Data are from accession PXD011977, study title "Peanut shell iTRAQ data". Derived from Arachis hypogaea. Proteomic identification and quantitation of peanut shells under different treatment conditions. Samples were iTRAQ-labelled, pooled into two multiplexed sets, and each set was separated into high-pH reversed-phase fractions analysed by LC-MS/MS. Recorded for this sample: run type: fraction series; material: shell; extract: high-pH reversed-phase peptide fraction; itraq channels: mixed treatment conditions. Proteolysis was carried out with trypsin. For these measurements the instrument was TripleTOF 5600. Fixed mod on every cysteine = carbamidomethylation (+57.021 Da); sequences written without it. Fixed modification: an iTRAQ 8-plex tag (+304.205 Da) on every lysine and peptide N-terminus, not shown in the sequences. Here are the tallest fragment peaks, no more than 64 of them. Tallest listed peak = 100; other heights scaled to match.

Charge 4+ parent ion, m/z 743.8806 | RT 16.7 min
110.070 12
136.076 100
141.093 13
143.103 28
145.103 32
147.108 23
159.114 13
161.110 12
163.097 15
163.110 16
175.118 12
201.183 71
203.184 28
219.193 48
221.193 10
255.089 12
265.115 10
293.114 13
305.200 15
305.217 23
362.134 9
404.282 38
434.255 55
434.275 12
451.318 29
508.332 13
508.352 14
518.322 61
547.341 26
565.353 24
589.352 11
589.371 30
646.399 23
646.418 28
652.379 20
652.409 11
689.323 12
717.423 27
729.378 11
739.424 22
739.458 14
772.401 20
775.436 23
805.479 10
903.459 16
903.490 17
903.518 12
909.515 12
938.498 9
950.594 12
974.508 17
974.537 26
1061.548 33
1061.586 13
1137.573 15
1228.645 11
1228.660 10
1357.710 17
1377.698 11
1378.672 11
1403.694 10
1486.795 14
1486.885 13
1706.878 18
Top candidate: VNAQADAYEYSVEYDQTNKR [very strong]
Share of listed intensity explained: 28%; Source protein: MPN domain-containing protein (Ahy_A08g040750, A0A445C072); Position in protein: 120-139; Order taken from the database: A5-D6, S11-V12, Y14-K19
Assigned peaks:
136.076: Y immonium
518.322: b2
404.282: b1
717.423: b4
772.401: y10 2+
1706.878: y11
1357.710: y8
903.490: b6
974.508: b7
1137.573: b8
175.118: y1
589.352: b3
1228.660: y7
805.479: y4-NH3